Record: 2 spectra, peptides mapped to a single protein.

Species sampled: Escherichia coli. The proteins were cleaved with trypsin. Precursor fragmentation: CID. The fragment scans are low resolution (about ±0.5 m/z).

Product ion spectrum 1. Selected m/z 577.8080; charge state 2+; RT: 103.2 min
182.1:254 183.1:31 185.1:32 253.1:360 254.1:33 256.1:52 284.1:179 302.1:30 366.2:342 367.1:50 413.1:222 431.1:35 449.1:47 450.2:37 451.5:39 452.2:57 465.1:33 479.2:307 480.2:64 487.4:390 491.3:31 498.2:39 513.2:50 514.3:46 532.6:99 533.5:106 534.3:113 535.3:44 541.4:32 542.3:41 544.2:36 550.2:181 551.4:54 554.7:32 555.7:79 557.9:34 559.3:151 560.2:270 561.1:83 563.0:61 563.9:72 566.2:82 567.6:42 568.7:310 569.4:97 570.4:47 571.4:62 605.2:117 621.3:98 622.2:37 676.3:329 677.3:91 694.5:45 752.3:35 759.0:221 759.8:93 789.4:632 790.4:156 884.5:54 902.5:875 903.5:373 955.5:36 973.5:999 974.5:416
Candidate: IGSFEAALLAY
Confidence: confident, 99%
Not ruled out: nothing close
Fragment assignments:
182.1 254 y1
183.1 31 unassigned
185.1 32 unassigned
253.1 360 y2
254.1 33 unassigned
256.1 52 unassigned
284.1 179 unassigned
302.1 30 unassigned
366.2 342 y3
367.1 50 y3 isotope
413.1 222 unassigned
431.1 35 unassigned
449.1 47 unassigned
450.2 37 unassigned
451.5 39 unassigned
452.2 57 unassigned
465.1 33 unassigned
479.2 307 y4
480.2 64 y4 isotope
487.4 390 unassigned
491.3 31 unassigned
498.2 39 unassigned
513.2 50 unassigned
514.3 46 unassigned
532.6 99 unassigned
533.5 106 unassigned
534.3 113 b5
535.3 44 b5 isotope
541.4 32 unassigned
542.3 41 unassigned
544.2 36 unassigned
550.2 181 y5
551.4 54 y5 isotope
554.7 32 unassigned
555.7 79 unassigned
557.9 34 unassigned
559.3 151 unassigned
560.2 270 unassigned
561.1 83 unassigned
563.0 61 unassigned
563.9 72 unassigned
566.2 82 unassigned
567.6 42 unassigned
568.7 310 prec-H2O^2
569.4 97 unassigned
570.4 47 unassigned
571.4 62 unassigned
605.2 117 b6
621.3 98 y6
622.2 37 y6 isotope
676.3 329 b7
677.3 91 b7 isotope
694.5 45 unassigned
752.3 35 unassigned
759.0 221 unassigned
759.8 93 unassigned
789.4 632 b8
790.4 156 b8 isotope
884.5 54 b9-H2O
902.5 875 b9
903.5 373 b9 isotope
955.5 36 b10-H2O
973.5 999 b10
974.5 416 b10 isotope

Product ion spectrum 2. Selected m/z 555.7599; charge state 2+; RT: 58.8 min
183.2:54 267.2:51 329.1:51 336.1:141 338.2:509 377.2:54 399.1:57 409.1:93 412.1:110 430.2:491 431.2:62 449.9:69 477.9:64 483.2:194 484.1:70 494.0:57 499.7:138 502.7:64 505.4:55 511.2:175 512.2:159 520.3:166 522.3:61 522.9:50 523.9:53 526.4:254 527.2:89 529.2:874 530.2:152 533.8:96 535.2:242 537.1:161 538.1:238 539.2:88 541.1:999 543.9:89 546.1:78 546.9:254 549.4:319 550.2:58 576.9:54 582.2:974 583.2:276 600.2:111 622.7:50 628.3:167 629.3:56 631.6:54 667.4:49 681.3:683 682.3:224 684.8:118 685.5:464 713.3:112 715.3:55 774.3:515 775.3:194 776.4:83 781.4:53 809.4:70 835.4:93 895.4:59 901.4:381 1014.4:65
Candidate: DSVGAVVM[Oxidation]GPY
Confidence: confident, 99%
Not ruled out: nothing close
Fragment assignments:
183.2 54 unassigned
267.2 51 unassigned
329.1 51 unassigned
336.1 141 y3
338.2 509 unassigned
377.2 54 unassigned
399.1 57 unassigned
409.1 93 unassigned
412.1 110 b5-H2O
430.2 491 b5
431.2 62 b5 isotope
449.9 69 unassigned
477.9 64 unassigned
483.2 194 y4
484.1 70 y4 isotope
494.0 57 unassigned
499.7 138 unassigned
502.7 64 unassigned
505.4 55 unassigned
511.2 175 b6-H2O
512.2 159 unassigned
520.3 166 unassigned
522.3 61 unassigned
522.9 50 unassigned
523.9 53 unassigned
526.4 254 unassigned
527.2 89 unassigned
529.2 874 b6
530.2 152 b6 isotope
533.8 96 unassigned
535.2 242 unassigned
537.1 161 unassigned
538.1 238 unassigned
539.2 88 unassigned
541.1 999 unassigned
543.9 89 unassigned
546.1 78 unassigned
546.9 254 prec-H2O^2
549.4 319 unassigned
550.2 58 unassigned
576.9 54 unassigned
582.2 974 y5
583.2 276 y5 isotope
600.2 111 unassigned
622.7 50 unassigned
628.3 167 b7
629.3 56 b7 isotope
631.6 54 unassigned
667.4 49 unassigned
681.3 683 y6
682.3 224 y6 isotope
684.8 118 unassigned
685.5 464 unassigned
713.3 112 unassigned
715.3 55 unassigned
774.3 515 unassigned
775.3 194 unassigned
776.4 83 unassigned
781.4 53 unassigned
809.4 70 y8
835.4 93 unassigned
895.4 59 unassigned
901.4 381 unassigned
1014.4 65 unassigned

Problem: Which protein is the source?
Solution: ATP synthase subunit alpha (atpA, P0ABB2).

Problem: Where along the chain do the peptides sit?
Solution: DSVGAVVMGPY (69-79), IGSFEAALLAY (464-474).

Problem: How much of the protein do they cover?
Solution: 22 of 513 residues covered (4%).